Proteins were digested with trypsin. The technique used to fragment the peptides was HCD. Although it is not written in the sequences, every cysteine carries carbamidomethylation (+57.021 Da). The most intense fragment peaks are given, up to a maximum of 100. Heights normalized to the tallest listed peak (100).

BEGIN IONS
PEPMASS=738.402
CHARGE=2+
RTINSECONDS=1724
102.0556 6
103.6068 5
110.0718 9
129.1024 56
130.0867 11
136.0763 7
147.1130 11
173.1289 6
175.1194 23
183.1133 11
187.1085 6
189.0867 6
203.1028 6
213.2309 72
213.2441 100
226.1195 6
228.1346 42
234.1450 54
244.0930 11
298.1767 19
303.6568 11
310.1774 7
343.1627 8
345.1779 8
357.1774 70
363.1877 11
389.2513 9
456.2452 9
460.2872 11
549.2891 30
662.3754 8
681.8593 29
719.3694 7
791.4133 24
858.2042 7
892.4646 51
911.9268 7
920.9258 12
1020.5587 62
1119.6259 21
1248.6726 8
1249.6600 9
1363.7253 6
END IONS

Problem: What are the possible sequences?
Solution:
#1 INEVKTEISVESK (0.99)

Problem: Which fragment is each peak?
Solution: 102.0556 -> immonium E, 129.1024 -> y(1)-H2O, 130.0867 -> y(1)-NH3, 147.1130 -> y(1), 187.1085 -> internal SV, 228.1346 -> b(2), 234.1450 -> y(2), 244.0930 -> internal NE, 343.1627 -> internal NEV, 345.1779 -> y(3)-H2O, 357.1774 -> b(3), 363.1877 -> y(3), 456.2452 -> b(4), 549.2891 -> y(5), 662.3754 -> y(6), 681.8593 -> y(12)++, 791.4133 -> y(7), 892.4646 -> y(8), 1020.5587 -> y(9), 1119.6259 -> y(10), 1248.6726 -> y(11)

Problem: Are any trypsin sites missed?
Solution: 1 altogether: after K5.

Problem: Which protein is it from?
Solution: Twinfilin-2 (TWF2, Q6IBS0, Homo sapiens), residues 159 to 171.

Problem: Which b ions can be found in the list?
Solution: b2, b3 and b4.

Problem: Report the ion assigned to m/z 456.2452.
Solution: At m/z 456.2452 the ion is b(4), which denotes the first 4 residues (INEV), charge 1+.